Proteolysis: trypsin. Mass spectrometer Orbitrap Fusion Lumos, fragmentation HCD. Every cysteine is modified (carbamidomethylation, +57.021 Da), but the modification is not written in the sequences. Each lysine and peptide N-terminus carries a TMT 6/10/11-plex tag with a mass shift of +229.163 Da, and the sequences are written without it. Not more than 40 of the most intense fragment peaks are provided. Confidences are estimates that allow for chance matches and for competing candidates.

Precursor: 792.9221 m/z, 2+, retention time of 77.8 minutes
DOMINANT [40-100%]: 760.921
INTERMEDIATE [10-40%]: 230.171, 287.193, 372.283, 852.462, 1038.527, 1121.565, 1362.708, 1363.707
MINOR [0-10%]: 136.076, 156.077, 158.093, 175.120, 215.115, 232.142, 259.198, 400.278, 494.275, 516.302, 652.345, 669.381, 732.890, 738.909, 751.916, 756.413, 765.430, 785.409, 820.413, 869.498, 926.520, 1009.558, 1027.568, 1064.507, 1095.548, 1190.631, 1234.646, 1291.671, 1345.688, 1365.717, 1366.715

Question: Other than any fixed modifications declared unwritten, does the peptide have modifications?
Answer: Yes, the following: oxidation on M3.

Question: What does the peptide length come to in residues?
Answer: Number of residues: 13.

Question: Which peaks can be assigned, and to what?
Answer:
136.076  imm. Y
158.093  y1-NH3
175.120  y1
215.115  y2-NH3
230.171  tag ion
232.142  y2
259.198  a1
287.193  b1
372.283  a2
400.278  b2
494.275  y4
652.345  y6
669.381  b5-CH4SO
756.413  b6-CH4SO
760.921  prec-CH4SO++
765.430  y7
820.413  b6
852.462  y8
869.498  b7-CH4SO
926.520  b8-CH4SO
1027.568  b9-CH4SO
1038.527  y10
1121.565  y11-CH4SO
1190.631  b10-CH4SO
1234.646  y12-CH4SO

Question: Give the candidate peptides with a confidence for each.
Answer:
  GIM(ox)GESIGTYVGR	confident, 99%

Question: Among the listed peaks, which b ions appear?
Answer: b1, b2 and b6.

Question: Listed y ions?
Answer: y1, y2, y4, y6, y7, y8 and y10.

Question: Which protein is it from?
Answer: Uridylate kinase (pyrH, Q24UF9), residues 226 to 238.

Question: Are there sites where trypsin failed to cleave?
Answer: None.